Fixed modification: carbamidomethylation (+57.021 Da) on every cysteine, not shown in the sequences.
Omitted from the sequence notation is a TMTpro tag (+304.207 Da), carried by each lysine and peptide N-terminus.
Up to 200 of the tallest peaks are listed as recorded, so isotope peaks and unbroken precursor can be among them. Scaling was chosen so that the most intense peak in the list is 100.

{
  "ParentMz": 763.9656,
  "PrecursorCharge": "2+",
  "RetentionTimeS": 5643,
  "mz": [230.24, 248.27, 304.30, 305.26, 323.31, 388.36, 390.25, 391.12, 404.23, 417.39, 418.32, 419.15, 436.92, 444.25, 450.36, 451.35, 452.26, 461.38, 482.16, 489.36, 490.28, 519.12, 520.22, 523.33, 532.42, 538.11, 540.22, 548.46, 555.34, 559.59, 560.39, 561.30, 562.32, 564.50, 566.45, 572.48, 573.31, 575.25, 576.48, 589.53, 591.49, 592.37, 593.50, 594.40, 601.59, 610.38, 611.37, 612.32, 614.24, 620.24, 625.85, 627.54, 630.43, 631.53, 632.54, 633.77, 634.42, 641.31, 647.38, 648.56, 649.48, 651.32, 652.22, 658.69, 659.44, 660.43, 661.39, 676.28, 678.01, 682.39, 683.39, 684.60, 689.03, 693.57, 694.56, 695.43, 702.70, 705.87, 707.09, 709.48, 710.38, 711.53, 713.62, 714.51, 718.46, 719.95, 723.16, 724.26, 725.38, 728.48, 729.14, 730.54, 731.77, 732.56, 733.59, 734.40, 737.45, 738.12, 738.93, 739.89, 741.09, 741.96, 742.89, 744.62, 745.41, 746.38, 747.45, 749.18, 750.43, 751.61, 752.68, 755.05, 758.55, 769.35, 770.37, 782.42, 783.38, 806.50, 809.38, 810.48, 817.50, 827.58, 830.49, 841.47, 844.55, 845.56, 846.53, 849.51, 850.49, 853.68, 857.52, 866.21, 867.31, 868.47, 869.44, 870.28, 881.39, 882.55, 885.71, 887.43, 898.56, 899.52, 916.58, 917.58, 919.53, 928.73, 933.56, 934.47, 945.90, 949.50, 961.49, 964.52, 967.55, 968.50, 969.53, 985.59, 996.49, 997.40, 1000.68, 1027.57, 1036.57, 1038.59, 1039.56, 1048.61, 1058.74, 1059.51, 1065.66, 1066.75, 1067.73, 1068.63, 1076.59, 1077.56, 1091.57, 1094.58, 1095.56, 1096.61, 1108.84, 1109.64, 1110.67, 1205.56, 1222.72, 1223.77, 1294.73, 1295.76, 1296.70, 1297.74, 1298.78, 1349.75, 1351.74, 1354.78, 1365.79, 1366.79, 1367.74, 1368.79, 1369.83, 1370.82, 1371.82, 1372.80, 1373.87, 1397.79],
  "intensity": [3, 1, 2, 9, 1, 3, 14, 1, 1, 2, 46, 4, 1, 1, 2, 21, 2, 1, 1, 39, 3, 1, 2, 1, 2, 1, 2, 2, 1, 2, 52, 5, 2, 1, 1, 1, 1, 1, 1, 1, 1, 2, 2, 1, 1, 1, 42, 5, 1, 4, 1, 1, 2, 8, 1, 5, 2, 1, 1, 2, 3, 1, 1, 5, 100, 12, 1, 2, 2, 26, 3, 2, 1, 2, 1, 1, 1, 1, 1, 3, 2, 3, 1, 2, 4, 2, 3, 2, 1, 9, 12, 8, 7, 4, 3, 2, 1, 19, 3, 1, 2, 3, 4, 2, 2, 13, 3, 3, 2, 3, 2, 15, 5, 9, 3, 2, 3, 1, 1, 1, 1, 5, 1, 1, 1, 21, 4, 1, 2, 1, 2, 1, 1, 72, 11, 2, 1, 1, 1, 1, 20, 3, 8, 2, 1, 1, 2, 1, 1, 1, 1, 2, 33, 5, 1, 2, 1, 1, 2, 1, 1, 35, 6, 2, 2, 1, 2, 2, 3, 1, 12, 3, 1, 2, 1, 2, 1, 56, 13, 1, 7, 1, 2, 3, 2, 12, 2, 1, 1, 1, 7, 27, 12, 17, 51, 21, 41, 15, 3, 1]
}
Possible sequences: {"LAAVVSACK": "very high"}
Mass error: +1.3 ppm
Matched intensity: 58%
Bonds covered: 8 of 8
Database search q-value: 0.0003
Protein: DNA-dependent protein kinase catalytic subunit (PRKDC, P78527)
Protein positions: 1448-1456
Observed mass: 1525.917 Da
Residues the ladder does not order: none
Identified fragments: [(390.25, "a1"), (418.32, "b1"), (419.15, "b1 M+1"), (451.35, "y1"), (452.26, "y1 M+1"), (489.36, "b2"), (490.28, "b2 M+1"), (532.42, "a3"), (560.39, "b3"), (561.30, "b3 M+1"), (611.37, "y2"), (612.32, "y2 M+1"), (659.44, "b4"), (660.43, "b4 M+1"), (682.39, "y3"), (683.39, "y3 M+1"), (730.54, "a5"), (755.05, "parent-H2O 2+"), (758.55, "b5"), (769.35, "y4"), (770.37, "y4 M+1"), (827.58, "b6-H2O"), (845.56, "b6"), (846.53, "b6 M+1"), (850.49, "y5-H2O"), (868.47, "y5"), (869.44, "y5 M+1"), (898.56, "b7-H2O"), (899.52, "b7-H2O M+1"), (916.58, "b7"), (917.58, "b7 M+1"), (967.55, "y6"), (968.50, "y6 M+1"), (1038.59, "y7"), (1039.56, "y7 M+1"), (1076.59, "b8"), (1077.56, "b8 M+1"), (1109.64, "y8"), (1110.67, "y8 M+1")]

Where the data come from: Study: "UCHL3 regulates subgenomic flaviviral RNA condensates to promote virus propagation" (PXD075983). The sample comes from Homo sapiens. Sample conditions: strain: HEK293; material: streptavidin pulldown of cell lysate; extract: biotinylated proteins (BASU proximity labelling, streptavidin enrichment); mixed conditions: ZIKV sfRNA-BoxB or control RNA motif, Zika virus or mock infection. Proteins were digested with trypsin. Tandem mass spectra were obtained on Q Exactive HF by means of CID fragmentation. Fragments were measured at unit resolution, so match them within 0.5 m/z.